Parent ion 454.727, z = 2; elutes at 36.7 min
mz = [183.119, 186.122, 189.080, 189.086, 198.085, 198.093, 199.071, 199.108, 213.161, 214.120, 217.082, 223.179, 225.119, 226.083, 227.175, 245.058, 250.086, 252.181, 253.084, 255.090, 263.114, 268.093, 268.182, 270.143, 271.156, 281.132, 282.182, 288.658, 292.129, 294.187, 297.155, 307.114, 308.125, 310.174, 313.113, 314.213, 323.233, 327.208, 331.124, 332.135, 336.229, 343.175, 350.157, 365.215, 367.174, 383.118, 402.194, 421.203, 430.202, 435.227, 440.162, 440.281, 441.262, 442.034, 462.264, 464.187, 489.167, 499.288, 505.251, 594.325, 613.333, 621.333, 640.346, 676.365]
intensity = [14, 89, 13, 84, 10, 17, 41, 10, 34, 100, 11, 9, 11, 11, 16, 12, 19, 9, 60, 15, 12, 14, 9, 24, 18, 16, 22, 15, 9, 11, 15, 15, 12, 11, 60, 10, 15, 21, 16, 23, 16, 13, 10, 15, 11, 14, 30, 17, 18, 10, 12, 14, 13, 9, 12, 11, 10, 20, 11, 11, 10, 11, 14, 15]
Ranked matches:
  DTNVILSM[Oxidation] 0.95
Modified residues: oxidation on M8
Chemical formula: C37H65N9O15S
Calculated mass: 907.4321 Da
Matched intensity: 23%
Bond coverage: 4 of 7
Order not shown by the fragments: D1-T2, S7-M8
Peaks accounted for:
ion	m/z
a(2)	189.086
y(2)	253.084
b(3)-18	313.113
b(2)-18	199.071
b(4)	430.202
b(3)	331.124
b(2)	217.082

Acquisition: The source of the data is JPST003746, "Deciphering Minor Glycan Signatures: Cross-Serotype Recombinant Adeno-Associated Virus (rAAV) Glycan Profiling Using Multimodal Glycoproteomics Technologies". Conditions of this sample: organism: adeno-associated virus (recombinant vector); strain: AAV serotype 5; material: purified recombinant AAV vector preparation. Protease for the digest: Asp-N. MS used: timsTOF fleX MALDI-2.